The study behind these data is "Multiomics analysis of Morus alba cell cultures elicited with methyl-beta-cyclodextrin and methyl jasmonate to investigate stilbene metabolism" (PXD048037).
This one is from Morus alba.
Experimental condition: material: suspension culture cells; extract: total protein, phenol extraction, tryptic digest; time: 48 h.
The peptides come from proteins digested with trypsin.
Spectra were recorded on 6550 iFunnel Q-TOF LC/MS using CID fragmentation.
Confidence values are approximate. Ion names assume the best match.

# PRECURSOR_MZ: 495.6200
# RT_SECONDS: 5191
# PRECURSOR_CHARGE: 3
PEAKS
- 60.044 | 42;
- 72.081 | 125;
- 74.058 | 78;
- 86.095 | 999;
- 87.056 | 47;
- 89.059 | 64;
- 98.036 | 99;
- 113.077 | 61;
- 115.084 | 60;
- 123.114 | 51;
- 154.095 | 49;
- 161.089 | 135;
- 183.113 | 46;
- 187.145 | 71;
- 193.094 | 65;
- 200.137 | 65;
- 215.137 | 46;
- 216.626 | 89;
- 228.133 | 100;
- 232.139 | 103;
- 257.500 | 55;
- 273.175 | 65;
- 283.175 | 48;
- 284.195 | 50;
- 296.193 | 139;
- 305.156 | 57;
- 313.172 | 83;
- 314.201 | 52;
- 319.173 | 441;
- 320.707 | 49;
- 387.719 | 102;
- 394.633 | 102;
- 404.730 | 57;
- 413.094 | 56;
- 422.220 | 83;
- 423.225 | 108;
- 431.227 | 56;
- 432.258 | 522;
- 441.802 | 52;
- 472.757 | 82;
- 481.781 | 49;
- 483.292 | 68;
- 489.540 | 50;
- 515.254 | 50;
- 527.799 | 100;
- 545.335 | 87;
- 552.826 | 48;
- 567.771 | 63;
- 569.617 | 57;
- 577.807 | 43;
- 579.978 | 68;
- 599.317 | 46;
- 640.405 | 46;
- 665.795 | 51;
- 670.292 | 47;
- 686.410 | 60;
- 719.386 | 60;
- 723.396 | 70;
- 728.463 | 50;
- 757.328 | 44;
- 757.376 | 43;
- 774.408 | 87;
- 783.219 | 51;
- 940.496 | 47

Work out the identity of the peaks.
y2 +GR (232.139) | y3 +S (319.173) | y4 +I (432.258) | y5 +L (545.335) | y5^2 (273.175) | y7 +DN (774.408) | y8^2 +A (423.225) | y9^2 +V (472.757) | b2 +LT (215.137) | b3 +V (314.201) | b6 +LNV (640.405) | b9 +ADN (940.496) | y7-17 (757.376) | y11-17^2 (577.807) | b3-18 (296.193) | a2 (187.145) | LN-28 internal (200.137) | LN internal (228.133) | imm(S) (60.044) | imm(V) (72.081) | imm(T) (74.058) | imm(L/I) (86.095) | imm(N) (87.056)

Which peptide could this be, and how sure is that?
1. LTVLNVADNLISGR [0.99]

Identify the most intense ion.
m/z 86.095 = imm(L/I); the immonium ion of leucine or isoleucine.

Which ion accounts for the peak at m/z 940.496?
Ion b9 is the peak at m/z 940.496: the first 9 residues (LTVLNVADN), charge 1+.